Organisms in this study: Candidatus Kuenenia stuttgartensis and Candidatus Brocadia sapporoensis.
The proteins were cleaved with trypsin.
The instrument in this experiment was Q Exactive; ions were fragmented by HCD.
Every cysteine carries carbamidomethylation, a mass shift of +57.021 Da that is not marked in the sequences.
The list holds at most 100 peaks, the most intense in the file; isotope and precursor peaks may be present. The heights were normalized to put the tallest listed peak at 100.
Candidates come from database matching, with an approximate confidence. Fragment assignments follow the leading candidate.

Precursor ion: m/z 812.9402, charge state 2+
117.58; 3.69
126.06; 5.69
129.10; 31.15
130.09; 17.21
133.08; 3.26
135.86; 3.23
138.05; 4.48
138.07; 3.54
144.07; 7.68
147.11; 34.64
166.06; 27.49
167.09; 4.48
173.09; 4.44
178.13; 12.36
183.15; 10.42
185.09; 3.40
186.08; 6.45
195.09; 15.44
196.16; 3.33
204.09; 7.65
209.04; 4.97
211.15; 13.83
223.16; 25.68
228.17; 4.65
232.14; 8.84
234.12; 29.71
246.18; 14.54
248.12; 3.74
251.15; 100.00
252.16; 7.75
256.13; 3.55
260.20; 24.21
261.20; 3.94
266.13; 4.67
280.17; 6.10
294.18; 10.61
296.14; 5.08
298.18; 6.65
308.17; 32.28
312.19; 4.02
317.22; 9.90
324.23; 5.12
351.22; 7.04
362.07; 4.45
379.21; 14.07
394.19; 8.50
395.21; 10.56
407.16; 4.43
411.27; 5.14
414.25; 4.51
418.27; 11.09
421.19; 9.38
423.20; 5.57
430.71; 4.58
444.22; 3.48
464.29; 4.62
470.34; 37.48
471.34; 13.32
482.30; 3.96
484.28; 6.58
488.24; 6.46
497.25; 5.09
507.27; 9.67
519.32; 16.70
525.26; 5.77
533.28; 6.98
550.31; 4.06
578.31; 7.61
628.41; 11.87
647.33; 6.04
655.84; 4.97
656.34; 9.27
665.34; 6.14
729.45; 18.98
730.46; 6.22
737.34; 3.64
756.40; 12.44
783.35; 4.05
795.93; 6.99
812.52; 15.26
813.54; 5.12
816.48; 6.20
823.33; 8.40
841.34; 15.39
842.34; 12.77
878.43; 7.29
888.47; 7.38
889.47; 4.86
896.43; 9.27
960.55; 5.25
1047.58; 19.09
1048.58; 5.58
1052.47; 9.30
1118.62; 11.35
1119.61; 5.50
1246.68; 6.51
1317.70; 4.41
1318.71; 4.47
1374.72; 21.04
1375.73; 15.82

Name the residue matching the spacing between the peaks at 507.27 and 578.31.
Gap: 71.04 | Match: alanine (A) | Residue mass: 71.04

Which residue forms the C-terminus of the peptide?
Lysine [K].

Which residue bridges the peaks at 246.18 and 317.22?
A residue mass of 71.04, that of alanine (A), matches the observed gap of 71.04.

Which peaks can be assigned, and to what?
y1 +K = 147.11, y2 +V = 246.18, y3 +A = 317.22, y4 +T = 418.27, y5 +T = 519.32, y7 +PI = 729.45, y8 +S = 816.48, y10 +GS = 960.55, y11 +S = 1047.58, y12 +A = 1118.62, y13 +Q = 1246.68, y14 +A = 1317.70, y15 +G = 1374.72, y16^2 +H = 756.40, b2 +LH = 251.15, b3 +G = 308.17, b4 +A = 379.21, b5 +Q = 507.27, b6 +A = 578.31, b7 +S = 665.34, b10 +GSS = 896.43, b11^2 +P = 497.25, y1-18 = 129.10, y1-17 = 130.09, y2-18 = 228.17, b7-18 = 647.33, b10-18 = 878.43, b11-18^2 = 488.24, a2 = 223.16, a4 = 351.22, a6 = 550.31, internal HG-28 = 167.09, internal TA = 173.09, internal PI-28 = 183.15, internal SP = 185.09, internal HG = 195.09, internal PI = 211.15, internal HGA = 266.13, internal SPI-18 = 280.17, internal PIT-18 = 294.18, internal SPI = 298.18, internal PIT = 312.19, internal HGAQ = 394.19, b2 13C = 252.16, y7 13C = 730.46, y11 13C = 1048.58, y14 13C = 1318.71, y15 13C = 1375.73

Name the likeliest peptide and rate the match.
LHGAQASGSSPITTAVK
Confidence in the match: 0.99
Also possible: none